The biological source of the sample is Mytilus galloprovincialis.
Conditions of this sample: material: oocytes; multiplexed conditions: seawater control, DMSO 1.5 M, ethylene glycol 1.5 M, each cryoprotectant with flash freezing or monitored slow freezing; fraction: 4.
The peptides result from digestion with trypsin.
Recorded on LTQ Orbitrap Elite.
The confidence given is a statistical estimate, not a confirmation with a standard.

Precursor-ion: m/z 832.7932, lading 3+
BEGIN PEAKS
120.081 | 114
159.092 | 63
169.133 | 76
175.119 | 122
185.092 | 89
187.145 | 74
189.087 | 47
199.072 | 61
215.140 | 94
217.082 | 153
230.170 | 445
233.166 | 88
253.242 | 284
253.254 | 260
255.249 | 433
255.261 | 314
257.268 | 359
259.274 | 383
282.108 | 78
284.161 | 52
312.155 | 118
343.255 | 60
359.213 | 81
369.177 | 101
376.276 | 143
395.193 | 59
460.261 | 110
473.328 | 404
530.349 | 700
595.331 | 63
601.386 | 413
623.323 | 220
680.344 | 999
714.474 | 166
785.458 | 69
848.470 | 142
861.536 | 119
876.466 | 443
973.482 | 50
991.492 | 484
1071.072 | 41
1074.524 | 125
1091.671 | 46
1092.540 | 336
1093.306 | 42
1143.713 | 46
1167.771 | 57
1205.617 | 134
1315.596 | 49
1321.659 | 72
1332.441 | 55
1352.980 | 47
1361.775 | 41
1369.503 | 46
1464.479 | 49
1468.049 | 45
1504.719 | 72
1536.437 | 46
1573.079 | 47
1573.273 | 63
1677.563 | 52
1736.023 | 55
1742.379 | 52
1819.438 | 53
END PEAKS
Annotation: 120.081: imm. F | 187.145: internal-TL-CO | 189.087: internal-DT-CO | 199.072: internal-DT-H2O | 215.140: internal-TL | 217.082: internal-DT | 230.170: cleaved tag | 312.155: internal-PVD | 359.213: b1 | 369.177: internal-GPVD | 376.276: y1 | 460.261: b2 | 473.328: y2 | 530.349: y3 | 595.331: a3 | 601.386: y4 | 623.323: b3 | 680.344: b4 | 714.474: y5 | 848.470: a6 | 861.536: y6 | 876.466: b6 | 973.482: b7-H2O | 991.492: b7 | 1074.524: b8-H2O | 1092.540: b8 | 1205.617: b9
Likeliest peptide: [TMT6plex]-ETYGPVDTLDTTLFLAGPK[TMT6plex]
Assignment confidence: 99%
Modified residues: a TMT 6/10/11-plex tag on the N-terminus and a TMT 6/10/11-plex tag on K19
Chemical formula: C109[13C]8H184N22[15N]2O35
Calculated monoisotopic mass: 2495.3565 Da
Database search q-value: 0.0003
Precursor neutral mass: 2495.358 Da